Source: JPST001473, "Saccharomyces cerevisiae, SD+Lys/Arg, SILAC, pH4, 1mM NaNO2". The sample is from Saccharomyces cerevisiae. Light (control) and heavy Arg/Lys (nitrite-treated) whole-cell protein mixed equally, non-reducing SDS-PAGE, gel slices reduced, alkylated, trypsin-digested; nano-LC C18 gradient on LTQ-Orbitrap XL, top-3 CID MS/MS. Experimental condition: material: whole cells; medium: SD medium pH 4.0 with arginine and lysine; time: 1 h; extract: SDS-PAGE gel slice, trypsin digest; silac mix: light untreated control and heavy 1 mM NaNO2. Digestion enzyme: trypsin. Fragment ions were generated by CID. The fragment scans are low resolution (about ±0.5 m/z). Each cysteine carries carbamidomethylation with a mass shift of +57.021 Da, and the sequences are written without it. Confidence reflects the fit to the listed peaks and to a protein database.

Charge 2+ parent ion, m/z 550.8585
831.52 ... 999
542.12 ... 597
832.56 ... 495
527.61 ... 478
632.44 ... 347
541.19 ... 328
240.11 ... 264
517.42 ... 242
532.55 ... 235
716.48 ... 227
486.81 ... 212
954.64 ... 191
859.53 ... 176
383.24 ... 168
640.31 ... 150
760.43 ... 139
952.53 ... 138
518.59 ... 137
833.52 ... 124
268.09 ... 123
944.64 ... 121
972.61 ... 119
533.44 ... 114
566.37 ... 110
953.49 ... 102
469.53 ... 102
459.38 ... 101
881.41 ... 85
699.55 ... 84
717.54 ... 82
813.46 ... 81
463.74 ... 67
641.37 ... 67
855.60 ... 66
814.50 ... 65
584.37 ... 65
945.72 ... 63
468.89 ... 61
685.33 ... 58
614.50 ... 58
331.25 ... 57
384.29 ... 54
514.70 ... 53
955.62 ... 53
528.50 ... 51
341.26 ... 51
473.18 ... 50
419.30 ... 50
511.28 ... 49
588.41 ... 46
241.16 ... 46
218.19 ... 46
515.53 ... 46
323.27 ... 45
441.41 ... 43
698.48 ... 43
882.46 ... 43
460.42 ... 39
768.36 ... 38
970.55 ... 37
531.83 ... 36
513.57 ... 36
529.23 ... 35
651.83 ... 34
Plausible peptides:
1) KLVKN[Deamidated]GTIVK - 99%
Elemental formula: C50H93N13O14; Mass error: +5.4 ppm; Cleavages seen: 7 of 9; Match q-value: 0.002; Taxon: Saccharomyces cerevisiae
Peak identities:
831.52 ... 999 none
542.12 ... 597 precursor-H2O^2
832.56 ... 495 none
527.61 ... 478 none
632.44 ... 347 y(6)
541.19 ... 328 none
240.11 ... 264 none
517.42 ... 242 y(5)
532.55 ... 235 none
716.48 ... 227 none
486.81 ... 212 y(9)^2
954.64 ... 191 b(9)
859.53 ... 176 y(8)
383.24 ... 168 none
640.31 ... 150 none
760.43 ... 139 y(7)
952.53 ... 138 none
518.59 ... 137 none
833.52 ... 124 none
268.09 ... 123 none
944.64 ... 121 none
972.61 ... 119 y(9)
533.44 ... 114 none
566.37 ... 110 b(5)-H2O
953.49 ... 102 none
469.53 ... 102 none
459.38 ... 101 none
881.41 ... 85 none
699.55 ... 84 none
717.54 ... 82 none
813.46 ... 81 none
463.74 ... 67 none
641.37 ... 67 none
855.60 ... 66 b(8)
814.50 ... 65 none
584.37 ... 65 b(5)
945.72 ... 63 none
468.89 ... 61 none
685.33 ... 58 none
614.50 ... 58 none
331.25 ... 57 none
384.29 ... 54 none
514.70 ... 53 none
955.62 ... 53 none
528.50 ... 51 none
341.26 ... 51 none
473.18 ... 50 none
419.30 ... 50 none
511.28 ... 49 none
588.41 ... 46 none
241.16 ... 46 none
218.19 ... 46 none
515.53 ... 46 none
323.27 ... 45 b(3)-H2O
441.41 ... 43 a(4)
698.48 ... 43 none
882.46 ... 43 none
460.42 ... 39 none
768.36 ... 38 none
970.55 ... 37 none
531.83 ... 36 none
513.57 ... 36 none
529.23 ... 35 none
651.83 ... 34 none